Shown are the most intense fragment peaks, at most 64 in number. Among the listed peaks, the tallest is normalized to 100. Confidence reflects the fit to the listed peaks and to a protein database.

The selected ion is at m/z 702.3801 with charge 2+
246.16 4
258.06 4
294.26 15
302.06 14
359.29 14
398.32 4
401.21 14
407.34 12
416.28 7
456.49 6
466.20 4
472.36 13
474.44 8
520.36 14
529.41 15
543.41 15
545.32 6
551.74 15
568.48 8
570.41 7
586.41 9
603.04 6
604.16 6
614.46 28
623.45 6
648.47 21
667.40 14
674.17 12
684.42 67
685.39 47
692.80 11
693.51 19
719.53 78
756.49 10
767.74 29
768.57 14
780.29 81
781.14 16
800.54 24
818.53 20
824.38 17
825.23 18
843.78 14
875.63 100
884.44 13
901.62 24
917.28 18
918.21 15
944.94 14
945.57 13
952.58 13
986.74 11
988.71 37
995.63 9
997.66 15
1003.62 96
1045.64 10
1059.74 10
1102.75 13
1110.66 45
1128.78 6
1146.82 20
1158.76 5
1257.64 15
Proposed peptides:
1. DGEVQGVAQLLFK (confidence 0.99)
PTMs: none
Monoisotopic mass: 1402.7456 Da
Intensity explained: 46%
Measured neutral mass: 1402.746 Da
Matched peaks:
246.16 4 ?
258.06 4 ?
294.26 15 y2
302.06 14 b3
359.29 14 ?
398.32 4 ?
401.21 14 b4
407.34 12 y3
416.28 7 ?
456.49 6 ?
466.20 4 ?
472.36 13 ?
474.44 8 ?
520.36 14 y4
529.41 15 b5
543.41 15 ?
545.32 6 ?
551.74 15 ?
568.48 8 ?
570.41 7 ?
586.41 9 b6
603.04 6 ?
604.16 6 ?
614.46 28 ?
623.45 6 ?
648.47 21 y5
667.40 14 b7-H2O
674.17 12 ?
684.42 67 ?
685.39 47 ?
692.80 11 ?
693.51 19 p-H2O^2+
719.53 78 y6
756.49 10 b8
767.74 29 ?
768.57 14 ?
780.29 81 ?
781.14 16 ?
800.54 24 y7-H2O
818.53 20 y7
824.38 17 ?
825.23 18 ?
843.78 14 ?
875.63 100 y8
884.44 13 b9
901.62 24 ?
917.28 18 ?
918.21 15 ?
944.94 14 ?
945.57 13 ?
952.58 13 ?
986.74 11 ?
988.71 37 ?
995.63 9 ?
997.66 15 b10
1003.62 96 y9
1045.64 10 ?
1059.74 10 ?
1102.75 13 y10
1110.66 45 b11
1128.78 6 ?
1146.82 20 ?
1158.76 5 ?
1257.64 15 b12

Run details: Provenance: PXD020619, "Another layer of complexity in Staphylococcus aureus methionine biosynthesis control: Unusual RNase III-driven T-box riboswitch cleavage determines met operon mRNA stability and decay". The biological source of the sample is Staphylococcus aureus subsp. aureus str. Newman. Sample details: strain: Newman; material: cells; medium: chemically defined medium without methionine; treatment: methionine addition after methionine deprivation; dose: 10 mM methionine. Digestion enzyme: trypsin. MS2 resolution: low (0.5 m/z tolerance).